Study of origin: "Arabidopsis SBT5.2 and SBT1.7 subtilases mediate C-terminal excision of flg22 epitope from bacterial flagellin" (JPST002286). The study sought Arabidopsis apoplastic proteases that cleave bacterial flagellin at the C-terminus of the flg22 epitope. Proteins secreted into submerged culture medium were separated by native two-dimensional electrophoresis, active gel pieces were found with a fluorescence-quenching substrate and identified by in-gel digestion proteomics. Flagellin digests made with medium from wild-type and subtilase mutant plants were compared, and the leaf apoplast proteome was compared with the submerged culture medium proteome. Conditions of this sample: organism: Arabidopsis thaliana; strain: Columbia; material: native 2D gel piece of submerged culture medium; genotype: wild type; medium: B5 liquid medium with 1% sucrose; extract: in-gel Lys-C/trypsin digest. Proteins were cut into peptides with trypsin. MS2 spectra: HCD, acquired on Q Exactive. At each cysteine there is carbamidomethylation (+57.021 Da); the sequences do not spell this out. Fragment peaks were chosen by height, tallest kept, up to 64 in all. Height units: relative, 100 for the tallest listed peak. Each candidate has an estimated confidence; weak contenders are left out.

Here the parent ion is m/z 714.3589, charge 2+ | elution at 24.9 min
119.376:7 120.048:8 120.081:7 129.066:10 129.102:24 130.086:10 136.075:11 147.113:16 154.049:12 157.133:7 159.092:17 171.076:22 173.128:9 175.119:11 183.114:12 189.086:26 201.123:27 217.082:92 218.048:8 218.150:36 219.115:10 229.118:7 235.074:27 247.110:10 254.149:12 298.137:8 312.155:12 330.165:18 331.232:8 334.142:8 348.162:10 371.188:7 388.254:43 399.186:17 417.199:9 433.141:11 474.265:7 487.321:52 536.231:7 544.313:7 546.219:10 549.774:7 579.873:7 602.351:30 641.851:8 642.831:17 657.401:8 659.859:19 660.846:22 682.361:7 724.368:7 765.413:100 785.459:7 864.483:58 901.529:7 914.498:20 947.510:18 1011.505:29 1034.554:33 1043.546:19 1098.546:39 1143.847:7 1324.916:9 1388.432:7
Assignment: TDLSM(ox)VYDVGLAK (confidence 99%)
Precursor mass error: +1.3 ppm
Explained intensity: 67%
Precursor neutral mass: 1426.703 Da
Explained peaks: 147.113 [y1], 218.150 [y2], 331.232 [y3], 388.254 [y4], 487.321 [y5], 602.351 [y6], 765.413 [y7], 864.483 [y8], 1011.505 [y9], 1098.546 [y10], 549.774 [y10^2], 217.082 [b2], 330.165 [b3], 417.199 [b4], 129.102 [y1-18], 130.086 [y1-17], 201.123 [y2-17], 1034.554 [y10-64], 312.155 [b3-18], 399.186 [b4-18], 546.219 [b5-18], 189.086 [a2], 682.361 [prec-64^2], 219.115 [internal M(ox)V-28], 229.118 [internal DL], 235.074 [internal SM(ox)], 247.110 [internal M(ox)V], 334.142 [internal SM(ox)V], 136.075 [immonium Y]